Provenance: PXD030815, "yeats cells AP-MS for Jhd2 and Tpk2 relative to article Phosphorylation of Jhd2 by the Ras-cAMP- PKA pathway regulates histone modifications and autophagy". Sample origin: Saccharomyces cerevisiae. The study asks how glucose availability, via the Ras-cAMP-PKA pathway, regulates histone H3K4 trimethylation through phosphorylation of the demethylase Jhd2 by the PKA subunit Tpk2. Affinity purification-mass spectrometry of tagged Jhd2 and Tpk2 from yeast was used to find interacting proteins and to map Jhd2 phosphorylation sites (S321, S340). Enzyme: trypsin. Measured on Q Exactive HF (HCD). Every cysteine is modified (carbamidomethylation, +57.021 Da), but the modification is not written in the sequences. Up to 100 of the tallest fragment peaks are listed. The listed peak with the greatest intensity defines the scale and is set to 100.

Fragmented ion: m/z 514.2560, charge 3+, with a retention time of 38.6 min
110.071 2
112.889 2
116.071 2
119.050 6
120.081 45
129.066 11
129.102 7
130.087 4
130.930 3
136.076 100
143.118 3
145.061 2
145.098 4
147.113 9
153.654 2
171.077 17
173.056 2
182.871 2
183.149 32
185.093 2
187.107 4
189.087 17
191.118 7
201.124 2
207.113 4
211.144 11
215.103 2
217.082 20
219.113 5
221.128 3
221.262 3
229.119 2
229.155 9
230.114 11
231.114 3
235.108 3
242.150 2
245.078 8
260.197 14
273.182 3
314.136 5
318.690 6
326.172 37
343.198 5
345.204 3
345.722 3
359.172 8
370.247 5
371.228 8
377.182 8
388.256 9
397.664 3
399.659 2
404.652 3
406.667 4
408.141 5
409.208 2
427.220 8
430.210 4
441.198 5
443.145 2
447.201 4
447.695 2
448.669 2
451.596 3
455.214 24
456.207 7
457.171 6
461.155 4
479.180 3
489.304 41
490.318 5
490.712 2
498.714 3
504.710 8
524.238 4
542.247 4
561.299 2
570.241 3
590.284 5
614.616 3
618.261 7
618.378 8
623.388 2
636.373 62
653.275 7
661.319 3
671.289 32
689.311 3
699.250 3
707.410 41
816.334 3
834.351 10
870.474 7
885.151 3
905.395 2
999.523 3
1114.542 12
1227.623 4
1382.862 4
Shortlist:
1. TDPIDEYAFTQLK	0.99
Molecular formula: C70H105N15O24 | Theoretical neutral mass: 1539.7457 Da | Precursor error: +0.3 ppm | Intensity explained: 77% | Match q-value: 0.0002 | Precursor neutral mass: 1539.746 Da | Peptide ends: one end was not made by the enzyme | Order taken from the database: T1-D2
What each peak is: 120.081 [immonium F]; 129.102 [y1-18]; 130.087 [y1-17]; 136.076 [immonium Y]; 147.113 [y1]; 183.149 [internal PI-28]; 189.087 [a2]; 191.118 [internal AF-28]; 201.124 [internal ID-28]; 207.113 [internal YA-28]; 211.144 [internal PI]; 217.082 [b2]; 219.113 [internal AF]; 229.119 [internal ID]; 230.114 [internal TQ]; 235.108 [internal YA]; 242.150 [internal QL]; 245.078 [internal DE]; 260.197 [y2]; 314.136 [b3]; 318.690 [y5^2]; 326.172 [internal DPI]; 343.198 [internal TQL]; 345.204 [y6-18^2]; 359.172 [internal FTQ-18]; 370.247 [y3-18]; 371.228 [y3-17]; 377.182 [internal FTQ]; 388.256 [y3]; 408.141 [internal DEY]; 409.208 [b4-18]; 427.220 [b4]; 441.198 [internal DPID]; 455.214 [internal PIDE]; 479.180 [internal DEYA]; 489.304 [y4]; 524.238 [b5-18]; 542.247 [b5]; 636.373 [y5]; 653.275 [b6-18]; 671.289 [b6]; 689.311 [internal PIDEYA]; 707.410 [y6]; 834.351 [b7]; 870.474 [y7]; 905.395 [b8]; 999.523 [y8]; 1114.542 [y9]; 1227.623 [y10]